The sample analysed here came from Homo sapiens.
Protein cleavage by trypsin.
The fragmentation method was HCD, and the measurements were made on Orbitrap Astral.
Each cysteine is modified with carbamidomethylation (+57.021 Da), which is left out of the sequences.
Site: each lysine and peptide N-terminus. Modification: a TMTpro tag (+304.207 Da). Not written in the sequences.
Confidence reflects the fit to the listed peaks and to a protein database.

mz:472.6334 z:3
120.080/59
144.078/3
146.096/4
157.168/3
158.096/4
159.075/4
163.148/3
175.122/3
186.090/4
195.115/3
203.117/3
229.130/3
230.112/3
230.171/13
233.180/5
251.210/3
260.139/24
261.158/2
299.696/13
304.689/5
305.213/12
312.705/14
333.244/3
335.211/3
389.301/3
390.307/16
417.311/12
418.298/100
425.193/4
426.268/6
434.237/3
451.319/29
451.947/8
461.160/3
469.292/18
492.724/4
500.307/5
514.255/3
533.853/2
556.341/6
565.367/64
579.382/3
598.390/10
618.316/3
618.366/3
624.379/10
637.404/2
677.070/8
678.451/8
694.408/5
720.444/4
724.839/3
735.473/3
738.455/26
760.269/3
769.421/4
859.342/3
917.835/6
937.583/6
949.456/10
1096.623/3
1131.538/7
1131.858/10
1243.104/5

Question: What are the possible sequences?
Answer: {"IFIGT(-18.01)FK": "90%"}

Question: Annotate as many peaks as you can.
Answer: 120.080 = imm F, 261.158 = int(FI), 299.696 = y2++, 305.213 = tag ion, 390.307 = a1+, 418.298 = b1+, 426.268 = y5++, 451.319 = y1+, 565.367 = b2+, 598.390 = y2+, 678.451 = b3+, 720.444 = y4-H2O+, 735.473 = b4+, 738.455 = y4+

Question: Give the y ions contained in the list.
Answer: y1, y2, y4 and y5.

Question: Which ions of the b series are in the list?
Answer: b1, b2, b3 and b4.

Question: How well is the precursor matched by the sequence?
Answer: By calculation the m/z is 472.6351, which means an error of -3.5 ppm.